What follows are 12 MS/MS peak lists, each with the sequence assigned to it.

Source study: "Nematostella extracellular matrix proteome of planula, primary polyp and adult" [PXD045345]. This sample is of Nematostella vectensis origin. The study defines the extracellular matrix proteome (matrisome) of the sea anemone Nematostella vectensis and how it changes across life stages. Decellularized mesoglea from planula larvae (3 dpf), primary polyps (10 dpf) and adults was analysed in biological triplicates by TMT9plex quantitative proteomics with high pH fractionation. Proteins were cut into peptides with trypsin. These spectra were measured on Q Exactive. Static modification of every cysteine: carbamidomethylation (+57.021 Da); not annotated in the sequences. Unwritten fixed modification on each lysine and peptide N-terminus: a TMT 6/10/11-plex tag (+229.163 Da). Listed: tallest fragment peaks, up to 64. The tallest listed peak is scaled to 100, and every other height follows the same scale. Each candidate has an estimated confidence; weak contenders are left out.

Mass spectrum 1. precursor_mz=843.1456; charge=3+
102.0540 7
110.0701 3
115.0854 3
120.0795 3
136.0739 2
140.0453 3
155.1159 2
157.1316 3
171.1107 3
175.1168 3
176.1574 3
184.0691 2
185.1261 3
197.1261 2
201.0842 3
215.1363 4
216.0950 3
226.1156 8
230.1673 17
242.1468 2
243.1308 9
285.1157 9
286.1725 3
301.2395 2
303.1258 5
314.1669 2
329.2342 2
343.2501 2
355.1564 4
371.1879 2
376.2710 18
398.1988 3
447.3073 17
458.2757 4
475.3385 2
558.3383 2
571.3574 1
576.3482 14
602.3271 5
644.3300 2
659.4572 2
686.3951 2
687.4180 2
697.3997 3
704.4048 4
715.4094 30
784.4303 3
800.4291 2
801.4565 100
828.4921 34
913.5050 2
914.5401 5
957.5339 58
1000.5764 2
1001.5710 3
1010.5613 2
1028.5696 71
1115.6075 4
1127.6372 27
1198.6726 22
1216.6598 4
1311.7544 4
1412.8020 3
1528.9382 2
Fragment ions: {"376.2710": "y1", "447.3073": "y2", "576.3482": "y3", "704.4048": "y4", "801.4565": "y5", "914.5401": "y6", "1001.5710": "y7", "1115.6075": "y8", "1216.6598": "y9", "343.2501": "b1", "458.2757": "b2", "602.3271": "b4", "715.4094": "b5", "828.4921": "b6", "957.5339": "b7", "1028.5696": "b8", "1127.6372": "b9", "1198.6726": "b10", "1311.7544": "b11", "1412.8020": "b12", "558.3383": "y3-H2O", "686.3951": "y4-H2O", "784.4303": "y5-NH3", "697.3997": "b5-H2O", "1010.5613": "b8-H2O", "687.4180": "a5", "1000.5764": "a8", "157.1316": "int. AI-CO", "171.1107": "int. AV", "185.1261": "int. AI", "197.1261": "int. IT-H2O", "201.0842": "int. EA", "215.1363": "int. IT", "216.0950": "int. TN", "226.1156": "int. PQ", "242.1468": "int. AVA", "243.1308": "int. IE", "285.1157": "int. TNS-H2O", "286.1725": "int. AIT", "303.1258": "int. TNS", "314.1669": "int. IEA", "355.1564": "int. PQE", "371.1879": "int. EAVA", "102.0540": "Imm-E", "230.1673": "tag ion"}
Rank 1: LDGSIIEAVAITNSIPQEAK
Estimated probability: 0.99
Other possibilities: n/a
Monoisotopic mass: 2526.4311 Da; Intensity explained: 93%; Order taken from the database: G3-S4

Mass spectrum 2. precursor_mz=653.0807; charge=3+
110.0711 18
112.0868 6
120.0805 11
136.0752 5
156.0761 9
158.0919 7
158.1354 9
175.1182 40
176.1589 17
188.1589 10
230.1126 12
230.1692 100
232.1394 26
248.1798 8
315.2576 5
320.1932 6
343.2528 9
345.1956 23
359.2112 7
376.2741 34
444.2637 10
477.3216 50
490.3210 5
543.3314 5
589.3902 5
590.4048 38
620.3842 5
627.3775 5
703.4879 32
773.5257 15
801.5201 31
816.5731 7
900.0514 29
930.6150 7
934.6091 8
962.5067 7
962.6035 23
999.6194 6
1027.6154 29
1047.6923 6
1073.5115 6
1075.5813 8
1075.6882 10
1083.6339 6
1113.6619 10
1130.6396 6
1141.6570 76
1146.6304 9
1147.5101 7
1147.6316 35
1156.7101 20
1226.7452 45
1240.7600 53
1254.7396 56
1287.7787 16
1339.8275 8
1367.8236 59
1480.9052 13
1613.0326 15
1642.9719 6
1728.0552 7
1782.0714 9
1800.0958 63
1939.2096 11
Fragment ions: {"376.2741": "y1", "477.3216": "y2", "590.4048": "y3", "703.4879": "y4", "816.5731": "y5", "930.6150": "y6", "1156.7101": "y8", "1613.0326": "y10", "345.1956": "b1", "444.2637": "b2", "801.5201": "b3", "1027.6154": "b5", "1141.6570": "b6", "1254.7396": "b7", "1367.8236": "b8", "1480.9052": "b9", "773.5257": "a3", "999.6194": "a5", "1113.6619": "a6", "1226.7452": "a7", "1339.8275": "a8", "230.1692": "tag ion"}
Rank 1: DVKPENILITK
Estimated probability: 0.99
Other possibilities: n/a
Monoisotopic mass: 1956.2228 Da; Intensity explained: 55%; Order taken from the database: P4-E5

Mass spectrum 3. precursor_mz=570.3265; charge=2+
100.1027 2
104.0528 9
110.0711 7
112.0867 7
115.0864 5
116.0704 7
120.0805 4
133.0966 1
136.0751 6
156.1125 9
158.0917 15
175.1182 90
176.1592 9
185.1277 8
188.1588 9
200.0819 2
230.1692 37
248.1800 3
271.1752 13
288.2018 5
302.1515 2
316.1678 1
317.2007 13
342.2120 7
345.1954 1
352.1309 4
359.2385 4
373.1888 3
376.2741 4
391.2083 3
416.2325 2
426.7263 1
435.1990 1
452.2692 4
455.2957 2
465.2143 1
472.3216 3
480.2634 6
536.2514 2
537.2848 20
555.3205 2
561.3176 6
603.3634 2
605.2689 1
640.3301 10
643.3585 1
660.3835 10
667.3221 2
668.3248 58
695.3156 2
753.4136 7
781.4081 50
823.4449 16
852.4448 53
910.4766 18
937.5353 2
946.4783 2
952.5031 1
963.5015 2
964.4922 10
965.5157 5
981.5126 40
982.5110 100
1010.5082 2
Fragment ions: {"175.1182": "y1", "288.2018": "y2", "359.2385": "y3", "472.3216": "y4", "603.3634": "y5", "660.3835": "y6", "823.4449": "y7", "317.2007": "b1", "480.2634": "b2", "537.2848": "b3", "668.3248": "b4", "781.4081": "b5", "852.4448": "b6", "158.0917": "y1-NH3", "271.1752": "y2-NH3", "342.2120": "y3-NH3", "455.2957": "y4-NH3", "643.3585": "y6-NH3", "452.2692": "a2", "640.3301": "a4", "753.4136": "a5", "561.3176": "precursor-H2O^2+", "185.1277": "int. LA", "302.1515": "int. GML", "316.1678": "int. MLA", "352.1309": "int. YGM", "373.1888": "int. GMLA", "465.2143": "int. YGML", "104.0528": "Imm-M", "112.0867": "Imm-R-NH3", "136.0751": "Imm-Y", "230.1692": "tag ion"}
Rank 1: SYGMLAIR
Estimated probability: 0.99
Other possibilities: n/a
Monoisotopic mass: 1138.6372 Da; Intensity explained: 64%; Order taken from the database: none

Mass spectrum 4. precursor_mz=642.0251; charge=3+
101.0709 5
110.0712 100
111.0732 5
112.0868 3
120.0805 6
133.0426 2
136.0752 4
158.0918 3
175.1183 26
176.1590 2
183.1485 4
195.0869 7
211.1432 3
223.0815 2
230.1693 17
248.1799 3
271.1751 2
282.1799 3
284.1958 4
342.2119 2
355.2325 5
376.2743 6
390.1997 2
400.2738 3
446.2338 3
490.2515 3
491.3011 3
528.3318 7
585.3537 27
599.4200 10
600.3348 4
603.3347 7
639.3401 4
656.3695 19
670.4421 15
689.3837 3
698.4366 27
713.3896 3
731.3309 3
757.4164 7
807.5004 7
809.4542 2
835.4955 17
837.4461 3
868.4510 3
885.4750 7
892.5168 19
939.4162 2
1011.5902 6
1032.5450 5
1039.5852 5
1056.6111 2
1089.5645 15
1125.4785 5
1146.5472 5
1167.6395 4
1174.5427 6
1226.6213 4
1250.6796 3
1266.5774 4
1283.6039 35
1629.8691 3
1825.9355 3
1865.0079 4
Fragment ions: {"175.1183": "y1", "446.2338": "y4", "656.3695": "y6", "757.4164": "y7", "885.4750": "y8", "1032.5450": "y9", "1089.5645": "y10", "1226.6213": "y11", "400.2738": "b2", "528.3318": "b3", "585.3537": "b4", "698.4366": "b5", "835.4955": "b6", "892.5168": "b7", "1039.5852": "b8", "1167.6395": "b9", "158.0918": "y1-NH3", "639.3401": "y6-NH3", "868.4510": "y8-NH3", "1250.6796": "b10-H2O", "670.4421": "a5", "807.5004": "a6", "1011.5902": "a8", "183.1485": "int. PL-CO", "195.0869": "int. HG", "211.1432": "int. PL", "282.1799": "int. PLA", "101.0709": "Imm-Q", "110.0712": "Imm-H", "112.0868": "Imm-R-NH3", "120.0805": "Imm-F", "230.1693": "tag ion", "111.0732": "Imm-H M+1"}
Rank 1: GLQGLHGFQTPLAAER
Estimated probability: 0.99
Other possibilities: n/a
Monoisotopic mass: 1923.0529 Da; Intensity explained: 73%; Order taken from the database: G1-L2, P11-L12, A13-E15

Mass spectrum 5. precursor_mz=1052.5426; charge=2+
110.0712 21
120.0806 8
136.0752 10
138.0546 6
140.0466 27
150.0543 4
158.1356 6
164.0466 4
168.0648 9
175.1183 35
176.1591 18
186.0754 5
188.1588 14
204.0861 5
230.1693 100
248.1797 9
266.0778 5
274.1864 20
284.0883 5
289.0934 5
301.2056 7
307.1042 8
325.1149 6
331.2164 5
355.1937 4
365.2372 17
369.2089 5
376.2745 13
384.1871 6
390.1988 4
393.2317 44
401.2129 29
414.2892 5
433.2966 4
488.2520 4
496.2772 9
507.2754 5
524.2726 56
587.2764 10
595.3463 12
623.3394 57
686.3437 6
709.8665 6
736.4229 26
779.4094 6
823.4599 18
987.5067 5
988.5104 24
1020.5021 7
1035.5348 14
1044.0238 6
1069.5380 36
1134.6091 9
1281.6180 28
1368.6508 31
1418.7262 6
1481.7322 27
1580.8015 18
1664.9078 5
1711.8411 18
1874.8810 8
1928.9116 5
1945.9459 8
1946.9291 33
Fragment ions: {"175.1183": "y1", "401.2129": "y3", "587.2764": "y5", "686.3437": "y6", "1069.5380": "y9", "1281.6180": "y11", "1368.6508": "y12", "1481.7322": "y13", "1580.8015": "y14", "1711.8411": "y15", "393.2317": "b1", "524.2726": "b2", "623.3394": "b3", "736.4229": "b4", "823.4599": "b5", "1035.5348": "b7", "1134.6091": "b8", "1418.7262": "b10", "709.8665": "b10^2+", "384.1871": "y3-NH3", "365.2372": "a1", "496.2772": "a2", "595.3463": "a3", "1044.0238": "precursor-NH3^2+", "110.0712": "Imm-H", "120.0806": "Imm-F", "136.0752": "Imm-Y", "230.1693": "tag ion"}
Rank 1: YMVISPDVFHVGEPER
Estimated probability: 0.99
Other possibilities: n/a
Monoisotopic mass: 2103.0662 Da; Intensity explained: 68%; Order taken from the database: P6-D7, F9-H10, G12-E13, P14-E15

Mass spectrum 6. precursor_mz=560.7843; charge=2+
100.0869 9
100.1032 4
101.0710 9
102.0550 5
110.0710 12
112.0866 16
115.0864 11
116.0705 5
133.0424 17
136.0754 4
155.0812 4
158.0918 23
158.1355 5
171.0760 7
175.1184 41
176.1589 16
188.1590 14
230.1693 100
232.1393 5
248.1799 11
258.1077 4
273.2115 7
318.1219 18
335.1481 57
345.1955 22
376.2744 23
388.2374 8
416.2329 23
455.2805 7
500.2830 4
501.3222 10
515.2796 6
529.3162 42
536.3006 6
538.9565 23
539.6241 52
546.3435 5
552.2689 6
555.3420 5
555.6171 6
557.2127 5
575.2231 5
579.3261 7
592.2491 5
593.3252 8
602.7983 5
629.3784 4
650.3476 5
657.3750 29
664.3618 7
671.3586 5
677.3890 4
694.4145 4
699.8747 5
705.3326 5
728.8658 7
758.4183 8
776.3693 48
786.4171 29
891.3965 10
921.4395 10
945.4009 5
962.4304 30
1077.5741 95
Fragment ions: {"175.1184": "y1", "335.1481": "y2", "592.2491": "y4", "705.3326": "y5", "776.3693": "y6", "345.1955": "b1", "416.2329": "b2", "529.3162": "b3", "657.3750": "b4", "786.4171": "b5", "158.0918": "y1-NH3", "318.1219": "y2-NH3", "575.2231": "y4-NH3", "388.2374": "a2", "501.3222": "a3", "629.3784": "a4", "758.4183": "a5", "552.2689": "precursor-NH3^2+", "101.0710": "Imm-Q", "102.0550": "Imm-E", "112.0866": "Imm-R-NH3", "133.0424": "Imm-C(cam)", "230.1693": "tag ion"}
Rank 1: DAIQECR
Estimated probability: 0.99
Other possibilities: n/a
Monoisotopic mass: 1119.5545 Da; Intensity explained: 53%; Order taken from the database: none

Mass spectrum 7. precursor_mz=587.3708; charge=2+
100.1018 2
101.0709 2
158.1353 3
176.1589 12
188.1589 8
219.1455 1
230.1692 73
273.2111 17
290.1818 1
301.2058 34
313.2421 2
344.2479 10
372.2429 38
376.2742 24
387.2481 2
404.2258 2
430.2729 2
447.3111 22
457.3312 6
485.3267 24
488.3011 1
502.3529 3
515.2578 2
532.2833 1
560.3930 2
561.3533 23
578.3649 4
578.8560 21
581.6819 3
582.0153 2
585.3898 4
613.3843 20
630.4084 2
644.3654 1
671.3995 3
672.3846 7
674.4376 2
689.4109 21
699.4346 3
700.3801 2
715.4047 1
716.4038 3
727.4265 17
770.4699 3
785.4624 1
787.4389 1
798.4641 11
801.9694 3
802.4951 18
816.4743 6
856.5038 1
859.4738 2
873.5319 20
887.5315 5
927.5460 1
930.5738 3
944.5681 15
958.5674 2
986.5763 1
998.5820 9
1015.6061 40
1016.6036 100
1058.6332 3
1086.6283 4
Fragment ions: {"376.2742": "y1", "447.3111": "y2", "561.3533": "y3", "689.4109": "y4", "802.4951": "y5", "873.5319": "y6", "301.2058": "b1", "372.2429": "b2", "485.3267": "b3", "613.3843": "b4", "727.4265": "b5", "798.4641": "b6", "671.3995": "y4-H2O", "672.3846": "y4-NH3", "785.4624": "y5-NH3", "856.5038": "y6-NH3", "273.2111": "a1", "344.2479": "a2", "457.3312": "a3", "585.3898": "a4", "699.4346": "a5", "770.4699": "a6", "578.3649": "precursor-H2O^2+", "578.8560": "precursor-NH3^2+", "101.0709": "Imm-Q", "230.1692": "tag ion"}
Rank 1: AALQNAK
Estimated probability: 0.99
Other possibilities: n/a
Monoisotopic mass: 1172.7283 Da; Intensity explained: 63%; Order taken from the database: none

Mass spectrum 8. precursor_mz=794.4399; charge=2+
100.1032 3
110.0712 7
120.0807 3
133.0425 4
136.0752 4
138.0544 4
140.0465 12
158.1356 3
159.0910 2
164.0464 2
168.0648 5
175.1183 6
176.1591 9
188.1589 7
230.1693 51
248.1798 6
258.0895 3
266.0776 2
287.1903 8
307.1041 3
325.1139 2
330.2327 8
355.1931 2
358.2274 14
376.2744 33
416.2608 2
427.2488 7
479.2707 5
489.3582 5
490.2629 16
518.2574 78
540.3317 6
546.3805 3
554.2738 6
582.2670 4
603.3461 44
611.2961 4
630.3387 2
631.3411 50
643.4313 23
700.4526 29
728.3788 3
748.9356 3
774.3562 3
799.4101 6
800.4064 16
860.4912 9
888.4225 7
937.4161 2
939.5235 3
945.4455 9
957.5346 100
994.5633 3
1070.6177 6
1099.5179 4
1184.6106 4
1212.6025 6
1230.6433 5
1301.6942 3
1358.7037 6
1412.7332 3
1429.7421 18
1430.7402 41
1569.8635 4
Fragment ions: {"376.2744": "y1", "489.3582": "y2", "546.3805": "y3", "643.4313": "y4", "700.4526": "y5", "860.4912": "y6", "957.5346": "y7", "479.2707": "y7^2+", "1070.6177": "y8", "1230.6433": "y9", "1301.6942": "y10", "287.1903": "b1", "358.2274": "b2", "518.2574": "b3", "631.3411": "b4", "888.4225": "b6", "945.4455": "b7", "1099.5179": "b9", "1212.6025": "b10", "330.2327": "a2", "490.2629": "a3", "603.3461": "a4", "1184.6106": "a10", "258.0895": "int. PC", "582.2670": "int. PCGPGL", "133.0425": "Imm-C(cam)", "230.1693": "tag ion"}
Rank 1: GACIPCGPGLK
Estimated probability: 0.99
Other possibilities: n/a
Monoisotopic mass: 1586.8678 Da; Intensity explained: 71%; Order taken from the database: none

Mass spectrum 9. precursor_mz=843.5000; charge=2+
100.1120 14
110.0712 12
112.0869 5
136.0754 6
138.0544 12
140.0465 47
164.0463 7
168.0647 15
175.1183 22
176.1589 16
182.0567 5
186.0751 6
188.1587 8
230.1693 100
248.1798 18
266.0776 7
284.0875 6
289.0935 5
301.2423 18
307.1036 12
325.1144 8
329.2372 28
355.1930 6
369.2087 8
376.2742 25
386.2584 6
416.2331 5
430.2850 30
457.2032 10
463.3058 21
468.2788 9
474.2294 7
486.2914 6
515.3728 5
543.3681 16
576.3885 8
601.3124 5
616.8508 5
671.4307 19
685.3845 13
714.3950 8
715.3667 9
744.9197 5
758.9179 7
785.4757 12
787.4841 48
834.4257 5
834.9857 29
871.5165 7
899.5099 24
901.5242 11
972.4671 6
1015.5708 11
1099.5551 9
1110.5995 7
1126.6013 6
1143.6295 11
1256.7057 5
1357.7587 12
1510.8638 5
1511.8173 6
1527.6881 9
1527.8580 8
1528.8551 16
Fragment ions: {"376.2742": "y1", "463.3058": "y2", "576.3885": "y3", "787.4841": "y5", "901.5242": "y6", "1015.5708": "y7", "1143.6295": "y8", "1256.7057": "y9", "1357.7587": "y10", "329.2372": "b1", "430.2850": "b2", "543.3681": "b3", "671.4307": "b4", "785.4757": "b5", "899.5099": "b6", "1110.5995": "b8", "1126.6013": "y8-NH3", "301.2423": "a1", "515.3728": "a3", "871.5165": "a6", "834.9857": "precursor-NH3^2+", "230.1693": "tag ion"}
Rank 1: VTIQNNPNLSK
Estimated probability: 0.99
Other possibilities: n/a
Monoisotopic mass: 1684.9878 Da; Intensity explained: 53%; Order taken from the database: P7-N8

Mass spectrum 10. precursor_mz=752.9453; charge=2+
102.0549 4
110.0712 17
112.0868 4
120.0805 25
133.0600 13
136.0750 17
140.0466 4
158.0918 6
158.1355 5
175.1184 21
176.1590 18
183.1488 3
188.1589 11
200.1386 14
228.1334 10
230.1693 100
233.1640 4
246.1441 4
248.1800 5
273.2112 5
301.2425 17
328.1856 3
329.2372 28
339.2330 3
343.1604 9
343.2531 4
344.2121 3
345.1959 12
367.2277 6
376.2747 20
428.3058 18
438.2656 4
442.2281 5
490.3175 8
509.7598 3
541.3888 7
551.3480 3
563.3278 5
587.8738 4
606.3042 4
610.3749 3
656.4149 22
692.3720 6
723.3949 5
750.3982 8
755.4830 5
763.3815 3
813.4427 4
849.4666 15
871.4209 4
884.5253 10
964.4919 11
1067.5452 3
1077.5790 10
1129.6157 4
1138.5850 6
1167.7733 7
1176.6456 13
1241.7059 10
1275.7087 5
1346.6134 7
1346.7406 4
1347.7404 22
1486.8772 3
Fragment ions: {"376.2747": "y1", "490.3175": "y2", "750.3982": "y4", "849.4666": "y5", "964.4919": "y6", "1077.5790": "y7", "1176.6456": "y8", "329.2372": "b1", "428.3058": "b2", "541.3888": "b3", "656.4149": "b4", "755.4830": "b5", "884.5253": "b6", "1129.6157": "b8", "301.2425": "a1", "328.1856": "int. VLD", "102.0549": "Imm-E", "230.1693": "tag ion"}
Rank 1: VVLDVEMNK
Estimated probability: 0.99
Other possibilities: n/a
Monoisotopic mass: 1503.8736 Da; Intensity explained: 47%; Order taken from the database: none

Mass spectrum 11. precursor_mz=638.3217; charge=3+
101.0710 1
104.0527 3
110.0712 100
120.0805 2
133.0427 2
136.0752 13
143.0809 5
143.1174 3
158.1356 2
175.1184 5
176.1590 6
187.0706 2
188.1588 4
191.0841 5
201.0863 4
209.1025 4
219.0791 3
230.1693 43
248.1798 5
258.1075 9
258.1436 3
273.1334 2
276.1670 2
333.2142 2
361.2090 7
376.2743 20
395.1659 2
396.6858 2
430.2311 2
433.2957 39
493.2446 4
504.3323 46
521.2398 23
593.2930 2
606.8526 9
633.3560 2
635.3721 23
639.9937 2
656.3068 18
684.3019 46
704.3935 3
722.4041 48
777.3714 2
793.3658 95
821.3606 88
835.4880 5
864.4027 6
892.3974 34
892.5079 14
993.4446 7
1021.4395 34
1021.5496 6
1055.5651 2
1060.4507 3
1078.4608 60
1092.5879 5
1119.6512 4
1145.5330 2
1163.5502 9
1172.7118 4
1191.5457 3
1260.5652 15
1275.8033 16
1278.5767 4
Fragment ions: {"376.2743": "y1", "433.2957": "y2", "504.3323": "y3", "635.3721": "y4", "722.4041": "y5", "835.4880": "y6", "892.5079": "y7", "1021.5496": "y8", "1092.5879": "y9", "361.2090": "b1", "521.2398": "b2", "684.3019": "b3", "821.3606": "b4", "892.3974": "b5", "1021.4395": "b6", "1078.4608": "b7", "1191.5457": "b8", "1278.5767": "b9", "704.3935": "y5-H2O", "1060.4507": "b7-H2O", "1260.5652": "b9-H2O", "333.2142": "a1", "493.2446": "a2", "656.3068": "a3", "793.3658": "a4", "864.4027": "a5", "993.4446": "a6", "1163.5502": "a8", "187.0706": "int. EG", "191.0841": "int. SM-CO", "201.0863": "int. AE", "209.1025": "int. HA", "219.0791": "int. SM", "258.1075": "int. AEG", "258.1436": "int. GIS", "395.1659": "int. HAEG", "104.0527": "Imm-M", "110.0712": "Imm-H", "133.0427": "Imm-C(cam)", "136.0752": "Imm-Y", "230.1693": "tag ion"}
Rank 1: MCYHAEGISMAGK
Estimated probability: 0.99
Other possibilities: n/a
Monoisotopic mass: 1911.9411 Da; Intensity explained: 91%; Order taken from the database: none

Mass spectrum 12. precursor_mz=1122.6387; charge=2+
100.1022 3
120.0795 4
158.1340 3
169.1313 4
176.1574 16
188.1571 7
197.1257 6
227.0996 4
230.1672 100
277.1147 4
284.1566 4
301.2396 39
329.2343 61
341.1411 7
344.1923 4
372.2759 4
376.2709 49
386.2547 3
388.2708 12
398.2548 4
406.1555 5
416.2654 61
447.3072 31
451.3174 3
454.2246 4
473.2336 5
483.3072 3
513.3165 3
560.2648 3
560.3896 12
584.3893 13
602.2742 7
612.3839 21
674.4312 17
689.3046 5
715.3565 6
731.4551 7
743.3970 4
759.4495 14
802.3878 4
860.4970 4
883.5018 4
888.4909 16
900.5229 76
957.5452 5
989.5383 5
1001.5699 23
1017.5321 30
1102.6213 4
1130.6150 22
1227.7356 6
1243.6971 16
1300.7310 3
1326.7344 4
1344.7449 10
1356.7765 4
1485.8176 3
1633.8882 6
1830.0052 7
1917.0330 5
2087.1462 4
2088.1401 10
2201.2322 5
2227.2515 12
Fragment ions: {"376.2709": "y1", "447.3072": "y2", "560.3896": "y3", "674.4312": "y4", "900.5229": "y6", "1001.5699": "y7", "1227.7356": "y9", "1356.7765": "y10", "1485.8176": "y11", "329.2343": "b1", "416.2654": "b2", "513.3165": "b3", "612.3839": "b4", "759.4495": "b5", "888.4909": "b6", "1017.5321": "b7", "1130.6150": "b8", "1243.6971": "b9", "1344.7449": "b10", "883.5018": "y6-NH3", "398.2548": "b2-H2O", "1326.7344": "b10-H2O", "301.2396": "a1", "388.2708": "a2", "584.3893": "a4", "731.4551": "a5", "860.4970": "a6", "989.5383": "a7", "1102.6213": "a8", "169.1313": "int. PV-CO", "197.1257": "int. PV", "227.0996": "int. PE", "277.1147": "int. FE", "284.1566": "int. SPV", "341.1411": "int. PEN", "344.1923": "int. PVF", "406.1555": "int. FEE", "454.2246": "int. PENL", "473.2336": "int. PVFE", "602.2742": "int. PVFEE", "715.3565": "int. PVFEEL", "120.0795": "Imm-F", "230.1672": "tag ion"}
Rank 1: VSPVFEELLTPENLAK
Estimated probability: 0.99
Other possibilities: n/a
Monoisotopic mass: 2243.2819 Da; Intensity explained: 87%; Order taken from the database: P11-E12